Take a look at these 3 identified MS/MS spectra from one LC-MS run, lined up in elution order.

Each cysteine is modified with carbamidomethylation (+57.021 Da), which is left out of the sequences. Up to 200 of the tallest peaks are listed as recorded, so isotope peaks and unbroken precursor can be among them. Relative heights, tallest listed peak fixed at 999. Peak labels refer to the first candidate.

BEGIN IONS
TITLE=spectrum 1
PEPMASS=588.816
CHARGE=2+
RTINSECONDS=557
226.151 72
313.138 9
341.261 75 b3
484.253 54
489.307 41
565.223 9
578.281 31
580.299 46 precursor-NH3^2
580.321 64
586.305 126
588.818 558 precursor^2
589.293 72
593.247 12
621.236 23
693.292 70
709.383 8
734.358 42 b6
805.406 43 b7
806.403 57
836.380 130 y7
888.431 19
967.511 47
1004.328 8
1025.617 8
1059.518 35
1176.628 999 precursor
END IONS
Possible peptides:
1) KLVDDYAQPK - good, 90%
Modifications: none
Monoisotopic mass: 1175.6186 Da
Backbone bonds with an ion: 3 of 9
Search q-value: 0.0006
From protein: N-acetylglucosaminyl-phosphatidylinositol de-N-acetylase (GPI12, P23797)
Residues: 185-194
Observed mass: 1175.617 Da

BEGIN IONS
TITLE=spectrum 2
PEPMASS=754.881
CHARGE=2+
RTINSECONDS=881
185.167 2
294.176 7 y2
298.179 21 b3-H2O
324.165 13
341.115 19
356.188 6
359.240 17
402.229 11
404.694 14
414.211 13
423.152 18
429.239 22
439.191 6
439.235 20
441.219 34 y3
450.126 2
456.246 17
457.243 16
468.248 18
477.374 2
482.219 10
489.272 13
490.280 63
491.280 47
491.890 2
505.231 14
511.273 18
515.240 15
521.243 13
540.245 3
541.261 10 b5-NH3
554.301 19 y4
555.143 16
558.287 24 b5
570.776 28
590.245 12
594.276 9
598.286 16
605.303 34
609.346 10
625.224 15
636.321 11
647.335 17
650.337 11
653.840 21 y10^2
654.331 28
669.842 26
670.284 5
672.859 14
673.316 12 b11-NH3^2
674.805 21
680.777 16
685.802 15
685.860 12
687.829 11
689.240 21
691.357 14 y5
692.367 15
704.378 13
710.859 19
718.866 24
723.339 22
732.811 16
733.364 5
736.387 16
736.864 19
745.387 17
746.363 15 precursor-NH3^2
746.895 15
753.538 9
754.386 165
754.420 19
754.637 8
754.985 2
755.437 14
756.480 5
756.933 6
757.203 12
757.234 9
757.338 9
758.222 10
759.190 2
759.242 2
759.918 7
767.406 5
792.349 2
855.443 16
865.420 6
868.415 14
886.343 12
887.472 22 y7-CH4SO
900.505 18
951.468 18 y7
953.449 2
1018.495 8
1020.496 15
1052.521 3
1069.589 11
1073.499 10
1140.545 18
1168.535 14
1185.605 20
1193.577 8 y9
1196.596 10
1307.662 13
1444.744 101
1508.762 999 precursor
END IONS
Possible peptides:
1) TTLNQPYHLM(+15.99)FK - good, 90%
Modifications: oxidation on M10
Monoisotopic mass: 1507.7493 Da
Backbone bonds with an ion: 7 of 11
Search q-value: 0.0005
From protein: Phosphatidylinositol 3-kinase VPS34 (VPS34, P22543)
Residues: 613-624
Observed mass: 1507.747 Da

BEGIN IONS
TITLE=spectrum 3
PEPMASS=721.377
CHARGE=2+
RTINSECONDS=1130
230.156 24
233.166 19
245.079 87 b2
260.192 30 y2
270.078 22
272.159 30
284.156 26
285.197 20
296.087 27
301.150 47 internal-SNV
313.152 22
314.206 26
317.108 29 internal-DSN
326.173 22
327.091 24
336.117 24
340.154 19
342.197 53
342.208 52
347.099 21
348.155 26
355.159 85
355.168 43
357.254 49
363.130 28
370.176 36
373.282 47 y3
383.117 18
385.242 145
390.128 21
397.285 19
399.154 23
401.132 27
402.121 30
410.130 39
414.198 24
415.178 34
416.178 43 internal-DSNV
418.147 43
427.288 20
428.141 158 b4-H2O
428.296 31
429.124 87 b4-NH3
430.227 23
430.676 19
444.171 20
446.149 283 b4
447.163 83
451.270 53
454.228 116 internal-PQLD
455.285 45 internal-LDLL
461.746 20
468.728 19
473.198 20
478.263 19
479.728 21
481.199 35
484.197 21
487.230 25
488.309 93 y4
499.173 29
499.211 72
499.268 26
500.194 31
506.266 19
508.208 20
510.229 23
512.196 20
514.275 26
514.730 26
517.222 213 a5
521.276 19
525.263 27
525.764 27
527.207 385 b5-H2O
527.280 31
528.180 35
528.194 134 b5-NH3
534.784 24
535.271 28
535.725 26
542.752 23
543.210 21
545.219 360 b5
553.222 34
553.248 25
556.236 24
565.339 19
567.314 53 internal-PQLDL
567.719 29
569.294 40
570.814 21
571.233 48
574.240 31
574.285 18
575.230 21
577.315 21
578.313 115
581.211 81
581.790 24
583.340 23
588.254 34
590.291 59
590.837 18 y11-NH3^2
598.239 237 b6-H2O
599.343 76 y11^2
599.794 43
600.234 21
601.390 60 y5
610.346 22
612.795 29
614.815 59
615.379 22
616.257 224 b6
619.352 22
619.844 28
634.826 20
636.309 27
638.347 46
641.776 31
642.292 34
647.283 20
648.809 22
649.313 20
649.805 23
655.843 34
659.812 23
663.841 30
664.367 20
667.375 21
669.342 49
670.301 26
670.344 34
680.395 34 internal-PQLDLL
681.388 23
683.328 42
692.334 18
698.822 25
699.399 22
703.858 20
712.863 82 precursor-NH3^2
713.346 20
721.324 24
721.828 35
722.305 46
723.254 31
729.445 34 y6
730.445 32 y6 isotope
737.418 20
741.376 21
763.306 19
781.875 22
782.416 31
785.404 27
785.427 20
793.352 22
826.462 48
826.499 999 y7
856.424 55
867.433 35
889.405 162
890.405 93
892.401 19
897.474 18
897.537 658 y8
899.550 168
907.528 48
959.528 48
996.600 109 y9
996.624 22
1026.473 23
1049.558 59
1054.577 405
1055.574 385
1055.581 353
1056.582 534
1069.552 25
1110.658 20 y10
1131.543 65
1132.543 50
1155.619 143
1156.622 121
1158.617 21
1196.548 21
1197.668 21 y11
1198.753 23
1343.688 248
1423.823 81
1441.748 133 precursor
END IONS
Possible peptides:
1) EDSNVAPQLDLLK - firm, 99%
Modifications: none
Monoisotopic mass: 1440.7460 Da
Backbone bonds with an ion: 10 of 12
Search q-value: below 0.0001
From protein: Golgi to ER traffic protein 2 (GET2, P40056)
Residues: 70-82
Observed mass: 1440.739 Da

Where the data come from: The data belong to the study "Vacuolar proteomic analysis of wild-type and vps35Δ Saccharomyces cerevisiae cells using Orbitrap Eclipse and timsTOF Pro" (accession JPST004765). Organism of origin: Saccharomyces cerevisiae. Sample conditions: strain: BY4741; material: isolated vacuoles; genotype: wild type; time: stationary phase. The enzyme used for digestion was trypsin.